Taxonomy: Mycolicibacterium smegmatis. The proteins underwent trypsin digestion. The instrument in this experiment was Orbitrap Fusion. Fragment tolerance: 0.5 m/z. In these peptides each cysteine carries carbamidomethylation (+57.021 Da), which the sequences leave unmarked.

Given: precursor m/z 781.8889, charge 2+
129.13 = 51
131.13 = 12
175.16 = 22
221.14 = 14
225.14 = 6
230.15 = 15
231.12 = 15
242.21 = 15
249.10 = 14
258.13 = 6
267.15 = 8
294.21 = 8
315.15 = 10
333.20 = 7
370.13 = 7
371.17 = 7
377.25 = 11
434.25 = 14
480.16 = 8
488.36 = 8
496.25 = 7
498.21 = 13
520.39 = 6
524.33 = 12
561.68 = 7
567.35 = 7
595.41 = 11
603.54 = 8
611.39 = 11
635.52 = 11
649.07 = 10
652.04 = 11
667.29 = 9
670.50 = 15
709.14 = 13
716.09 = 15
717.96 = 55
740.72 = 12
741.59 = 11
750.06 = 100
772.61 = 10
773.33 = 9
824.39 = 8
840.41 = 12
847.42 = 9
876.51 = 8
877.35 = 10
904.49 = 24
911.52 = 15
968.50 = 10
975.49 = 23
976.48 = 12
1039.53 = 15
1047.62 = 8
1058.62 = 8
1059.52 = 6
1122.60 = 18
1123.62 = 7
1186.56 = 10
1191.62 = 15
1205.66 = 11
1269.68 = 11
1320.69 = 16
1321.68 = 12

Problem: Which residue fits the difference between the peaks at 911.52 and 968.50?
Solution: The gap amounts to 56.98; the matching residue is glycine (G) at residue mass 57.02.

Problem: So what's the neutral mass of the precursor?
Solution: It is 1561.763 Da, since (m/z − 1.00728) × 2 gives that value.

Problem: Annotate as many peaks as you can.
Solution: y(2) at 294.21; y(4) at 498.21; y(8) at 911.52; y(9) at 968.50; y(10) at 1039.53; y(10)(2+) at 520.39; y(11) at 1186.56; y(12)(2+) at 667.29; y(13)(2+) at 717.96; b(2) at 230.15; b(3) at 377.25; b(4) at 524.33; b(5) at 595.41; b(8) at 824.39; b(11) at 1122.60; b(12) at 1269.68; y(1)-H2O at 129.13; y(4)-H2O at 480.16; b(10)-H2O at 1047.62; a(4) at 496.25; a(5) at 567.35; b(12)(2+) or b(6)-NH3 at 635.52; b(11) isotope at 1123.62

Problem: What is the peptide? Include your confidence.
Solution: KTFFAGGDLKGM[Oxidation]M[Oxidation]K 0.98

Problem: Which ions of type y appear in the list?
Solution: y2, y4, y8, y9, y10, y11, y12 and y13.

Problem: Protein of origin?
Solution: 3-hydroxyacyl-CoA dehydrogenase (MSMEG_5720, A0R465), residues 62 to 75.